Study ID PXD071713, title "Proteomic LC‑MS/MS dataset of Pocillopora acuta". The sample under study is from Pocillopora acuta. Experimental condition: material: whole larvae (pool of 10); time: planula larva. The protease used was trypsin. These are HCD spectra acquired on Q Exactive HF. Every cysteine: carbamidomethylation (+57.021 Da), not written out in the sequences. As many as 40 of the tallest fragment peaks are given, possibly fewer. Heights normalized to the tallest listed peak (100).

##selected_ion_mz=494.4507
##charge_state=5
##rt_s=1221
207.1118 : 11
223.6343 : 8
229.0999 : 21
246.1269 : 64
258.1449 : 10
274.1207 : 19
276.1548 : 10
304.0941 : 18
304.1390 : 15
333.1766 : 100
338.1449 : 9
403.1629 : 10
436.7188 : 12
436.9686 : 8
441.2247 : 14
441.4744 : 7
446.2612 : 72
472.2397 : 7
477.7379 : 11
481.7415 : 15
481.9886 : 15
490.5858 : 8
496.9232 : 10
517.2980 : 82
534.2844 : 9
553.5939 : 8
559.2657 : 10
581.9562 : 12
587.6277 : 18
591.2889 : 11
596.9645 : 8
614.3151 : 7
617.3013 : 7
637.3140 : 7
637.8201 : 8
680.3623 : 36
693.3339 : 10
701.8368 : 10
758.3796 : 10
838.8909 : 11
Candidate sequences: {"CLEAHEIGKHNKEEIYAIGEK": "90%"}
Mods: only the fixed ones
Chemical formula: C107H170N30O35S
Calculated mass: 2467.2166 Da
Precursor error: +0.2 ppm
Explained intensity: 59%
Bonds covered: 8 of 20
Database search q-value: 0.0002
Order not shown by the fragments: C1-L2, A4-E14, E20-K21
Peak annotations: 333.1766 (y3) | 517.2980 (y5) | 446.2612 (y4) | 246.1269 (a2) | 680.3623 (y6) | 274.1207 (b2) | 276.1548 (y2) | 403.1629 (b3) | 258.1449 (y2-H2O) | 559.2657 (b14 3+) | 338.1449 (int(EAH)) | 223.6343 (y4 2+) | 596.9645 (b15 3+)